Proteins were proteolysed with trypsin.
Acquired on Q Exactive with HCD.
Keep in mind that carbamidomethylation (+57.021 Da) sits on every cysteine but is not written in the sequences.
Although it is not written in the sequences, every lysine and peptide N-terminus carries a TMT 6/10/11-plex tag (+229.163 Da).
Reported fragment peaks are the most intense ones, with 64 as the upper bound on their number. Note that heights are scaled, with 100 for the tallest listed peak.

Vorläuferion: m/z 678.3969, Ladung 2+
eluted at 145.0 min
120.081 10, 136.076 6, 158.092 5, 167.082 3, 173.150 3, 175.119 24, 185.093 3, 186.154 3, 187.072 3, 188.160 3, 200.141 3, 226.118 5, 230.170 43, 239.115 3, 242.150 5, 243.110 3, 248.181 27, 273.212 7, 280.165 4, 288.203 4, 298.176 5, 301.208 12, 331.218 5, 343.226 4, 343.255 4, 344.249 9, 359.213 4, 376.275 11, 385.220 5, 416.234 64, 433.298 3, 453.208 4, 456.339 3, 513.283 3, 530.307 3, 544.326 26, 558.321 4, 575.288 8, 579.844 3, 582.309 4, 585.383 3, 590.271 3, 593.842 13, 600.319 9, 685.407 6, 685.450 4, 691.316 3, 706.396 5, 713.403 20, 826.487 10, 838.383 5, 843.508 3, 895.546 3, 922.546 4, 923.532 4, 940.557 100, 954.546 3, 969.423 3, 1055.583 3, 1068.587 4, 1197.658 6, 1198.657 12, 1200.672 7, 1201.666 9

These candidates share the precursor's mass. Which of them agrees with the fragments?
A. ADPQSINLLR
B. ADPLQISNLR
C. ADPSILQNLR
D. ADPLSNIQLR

The peptide is ADPSILQNLR (C). Number of matched b and y ions: 9 for A, 10 for B, 14 for C and 10 for D.

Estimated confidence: high, 99%
Fragment matches:
y1+ 175.12
y2+ 288.20
y4+ 530.31
y7+ 843.51
y8+ 940.56
y9+ 1055.58
b1+ 301.21
b2+ 416.23
b3+ 513.28
b4+ 600.32
b5+ 713.40
b6+ 826.49
b7+ 954.55
b8+ 1068.59
y1-NH3+ 158.09
y3-NH3+ 385.22
y8-H2O+ 922.55
y8-NH3+ 923.53
b4-H2O+ 582.31
a1+ 273.21
a5+ 685.41
internal PS-H2O 167.08
internal PS 185.09
internal LQ 242.15
internal QN 243.11
internal PSI-H2O 280.17
internal PSI 298.18
cleaved tag 230.17